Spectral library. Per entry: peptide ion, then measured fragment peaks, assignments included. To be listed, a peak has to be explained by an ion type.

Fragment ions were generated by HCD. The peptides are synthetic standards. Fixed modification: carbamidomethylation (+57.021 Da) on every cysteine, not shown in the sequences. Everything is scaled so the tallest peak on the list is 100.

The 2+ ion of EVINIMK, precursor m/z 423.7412
102.05 = 2 = a(1)
129.10 = 5 = y(1)-H2O
130.09 = 5 = y(1)-NH3
147.11 = 27 = y(1)
200.14 = 2 = internal IN-CO
201.12 = 24 = a(2)
211.11 = 17 = b(2)-H2O
228.13 = 15 = internal IN
229.12 = 11 = b(2)
260.14 = 2 = y(2)-H2O
278.15 = 38 = y(2)
301.17 = 5 = y(5)-NH3(2+)
309.69 = 42 = y(5)(2+)
324.19 = 15 = b(3)-H2O
341.22 = 3 = internal INI
391.24 = 27 = y(3)
414.74 = 2 = p-H2O(2+)
415.23 = 2 = p-NH3(2+)
438.23 = 17 = b(4)-H2O
488.25 = 6 = y(4)-NH3
505.28 = 100 = y(4)
551.32 = 27 = b(5)-H2O
601.34 = 6 = y(5)-NH3
618.36 = 76 = y(5)
682.36 = 2 = b(6)-H2O
717.43 = 3 = y(6)
Confidence in the match: 0.99